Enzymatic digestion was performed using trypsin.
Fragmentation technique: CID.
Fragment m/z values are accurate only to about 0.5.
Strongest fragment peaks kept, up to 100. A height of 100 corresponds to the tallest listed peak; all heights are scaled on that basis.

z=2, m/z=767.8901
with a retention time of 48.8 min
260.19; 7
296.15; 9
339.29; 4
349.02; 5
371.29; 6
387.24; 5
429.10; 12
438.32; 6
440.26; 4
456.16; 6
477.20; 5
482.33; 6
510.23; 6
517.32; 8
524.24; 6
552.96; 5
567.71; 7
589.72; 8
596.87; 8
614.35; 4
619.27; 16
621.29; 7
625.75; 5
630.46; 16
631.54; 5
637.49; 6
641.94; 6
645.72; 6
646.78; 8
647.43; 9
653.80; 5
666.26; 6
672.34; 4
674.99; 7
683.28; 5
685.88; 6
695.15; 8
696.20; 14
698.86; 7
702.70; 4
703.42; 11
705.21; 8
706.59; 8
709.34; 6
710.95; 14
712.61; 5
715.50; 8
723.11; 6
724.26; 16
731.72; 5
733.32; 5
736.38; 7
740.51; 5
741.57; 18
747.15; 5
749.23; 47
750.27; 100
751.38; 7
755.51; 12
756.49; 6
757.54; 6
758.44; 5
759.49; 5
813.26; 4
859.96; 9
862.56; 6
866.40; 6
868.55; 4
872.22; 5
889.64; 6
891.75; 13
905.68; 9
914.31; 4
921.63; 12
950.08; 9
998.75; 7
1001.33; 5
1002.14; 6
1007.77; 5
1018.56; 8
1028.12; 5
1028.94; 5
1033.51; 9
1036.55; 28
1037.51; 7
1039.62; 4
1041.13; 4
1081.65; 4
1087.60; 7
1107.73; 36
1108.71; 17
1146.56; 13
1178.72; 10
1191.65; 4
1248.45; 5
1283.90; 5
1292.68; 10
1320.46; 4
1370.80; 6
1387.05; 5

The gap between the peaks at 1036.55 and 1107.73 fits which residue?
Between the peaks lies a gap of 71.18, matching alanine (A), for which the residue mass is 71.04.

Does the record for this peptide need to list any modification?
Nope.

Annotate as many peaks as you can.
260.19	y2 +IK
517.32	y5 +GAE
630.46	y6 +L
921.63	y8 +YQ
1036.55	y9 +D
1107.73	y10 +A
1178.72	y11 +A
1292.68	y12 +N
646.78	y12^2
614.35	b6
905.68	b8 +YQ
1146.56	b11 +LGA
740.51	y7-H2O
741.57	y7-NH3
339.29	b3-H2O
482.33	b5-NH3
1370.80	b13-H2O
631.54	y6 13C
1037.51	y9 13C
1108.71	y10 13C

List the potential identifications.
LENAADYQLGAEIK (confident)

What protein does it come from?
Large ribosomal subunit protein uL3 (rplC, A0A1M5ZRW1, Butyrivibrio fibrisolvens), residues 96 to 109.

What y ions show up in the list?
y2, y5, y6, y8, y9, y10, y11 and y12.

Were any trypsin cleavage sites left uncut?
Missed sites: 0.

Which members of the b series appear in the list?
b6, b8 and b11.